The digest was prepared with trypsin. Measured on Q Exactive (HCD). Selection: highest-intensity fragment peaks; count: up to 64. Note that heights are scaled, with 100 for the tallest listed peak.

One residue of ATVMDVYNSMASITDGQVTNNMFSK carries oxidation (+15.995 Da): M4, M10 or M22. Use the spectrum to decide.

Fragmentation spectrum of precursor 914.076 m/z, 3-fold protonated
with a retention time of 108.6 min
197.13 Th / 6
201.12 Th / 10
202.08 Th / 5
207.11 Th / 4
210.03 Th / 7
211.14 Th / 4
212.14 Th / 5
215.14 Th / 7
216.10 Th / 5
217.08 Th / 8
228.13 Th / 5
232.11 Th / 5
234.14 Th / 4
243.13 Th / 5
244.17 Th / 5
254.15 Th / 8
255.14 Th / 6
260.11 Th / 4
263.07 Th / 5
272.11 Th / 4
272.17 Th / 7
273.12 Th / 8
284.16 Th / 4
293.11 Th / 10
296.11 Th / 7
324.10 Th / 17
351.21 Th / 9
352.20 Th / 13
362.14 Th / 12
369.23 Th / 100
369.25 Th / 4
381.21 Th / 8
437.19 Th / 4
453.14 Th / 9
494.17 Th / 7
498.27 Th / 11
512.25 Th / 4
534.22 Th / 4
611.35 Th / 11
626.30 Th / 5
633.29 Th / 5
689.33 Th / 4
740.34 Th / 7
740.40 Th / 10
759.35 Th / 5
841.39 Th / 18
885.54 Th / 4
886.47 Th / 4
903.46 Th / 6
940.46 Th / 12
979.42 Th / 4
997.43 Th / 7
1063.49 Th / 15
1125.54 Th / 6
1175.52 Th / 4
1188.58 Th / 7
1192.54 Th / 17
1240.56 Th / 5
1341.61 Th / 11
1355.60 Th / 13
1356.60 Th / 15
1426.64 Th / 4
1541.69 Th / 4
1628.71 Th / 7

b5 at 534.22, b6 at 633.29 and b9 at 997.43: consistent with M4, not with M10. Checked against y7 at 841.39, y8 at 940.46 and y12 at 1341.61: M4 fits, no fit for M22. M4 carries the modification: ATVM[+15.9949]DVYNSMASITDGQVTNNMFSK.

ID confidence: fairly high
Interpreted peaks:
* 841.39 = y7
* 362.14 = internal VM[+15.9949]D
* 940.46 = y8
* 1341.61 = y12
* 254.15 = b3-H2O
* 381.21 = y3
* 740.34 = y6
* 997.43 = b9
* 1125.54 = y10
* 244.17 = a3
* 1240.56 = y11
* 633.29 = b6
* 626.30 = y5
* 512.25 = y4
* 979.42 = b9-H2O
* 234.14 = y2
* 534.22 = b5